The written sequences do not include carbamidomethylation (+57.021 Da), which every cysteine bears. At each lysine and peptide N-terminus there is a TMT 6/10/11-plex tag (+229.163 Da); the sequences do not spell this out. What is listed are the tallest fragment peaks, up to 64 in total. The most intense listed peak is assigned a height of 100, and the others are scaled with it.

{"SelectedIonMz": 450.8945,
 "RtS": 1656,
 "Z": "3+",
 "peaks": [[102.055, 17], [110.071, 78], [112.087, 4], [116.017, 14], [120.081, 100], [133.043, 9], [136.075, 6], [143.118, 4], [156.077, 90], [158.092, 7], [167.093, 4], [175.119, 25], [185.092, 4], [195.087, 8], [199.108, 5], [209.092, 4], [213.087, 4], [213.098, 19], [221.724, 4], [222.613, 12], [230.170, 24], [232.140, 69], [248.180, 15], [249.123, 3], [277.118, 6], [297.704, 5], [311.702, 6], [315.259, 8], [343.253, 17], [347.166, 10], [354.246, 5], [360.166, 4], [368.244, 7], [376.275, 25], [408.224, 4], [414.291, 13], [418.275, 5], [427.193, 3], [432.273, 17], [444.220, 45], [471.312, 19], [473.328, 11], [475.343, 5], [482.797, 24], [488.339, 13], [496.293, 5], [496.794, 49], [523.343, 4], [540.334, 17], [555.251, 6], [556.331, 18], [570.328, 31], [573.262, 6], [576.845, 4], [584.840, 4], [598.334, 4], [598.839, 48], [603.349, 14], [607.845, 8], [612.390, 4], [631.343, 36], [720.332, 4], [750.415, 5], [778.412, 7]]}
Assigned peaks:
175.119  y1
232.140  y2
347.166  y3
444.220  y4
222.613  y4^2
573.262  y5
720.332  y6
343.253  b1
414.291  b2
471.312  b3
631.343  b4
778.412  b5
158.092  y1-17
427.193  y4-17
555.251  y5-18
315.259  a1
603.349  a4
750.415  a5
102.055  Imm-E
112.087  Imm-R-17
120.081  Imm-F
133.043  Imm-C(cam)
230.170  intact tag
Shortlist:
* IAGCFEPDGR 99%
PTMs: only the fixed ones
Calculated monoisotopic mass: 1349.6601 Da
Explained intensity: 44%
Bond coverage: 9 of 9

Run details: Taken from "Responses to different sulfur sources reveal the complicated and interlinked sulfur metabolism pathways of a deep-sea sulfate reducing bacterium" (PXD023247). Source organism: Oceanidesulfovibrio marinus. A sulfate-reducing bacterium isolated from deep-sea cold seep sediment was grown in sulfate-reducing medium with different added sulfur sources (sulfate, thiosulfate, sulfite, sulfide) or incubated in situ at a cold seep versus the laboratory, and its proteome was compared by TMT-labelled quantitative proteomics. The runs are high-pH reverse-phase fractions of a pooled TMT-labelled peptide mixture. Sample details: run type: fraction series; strain: CS1; material: cells. Proteins were digested with trypsin. Instrument = Q Exactive Plus; fragmentation = HCD.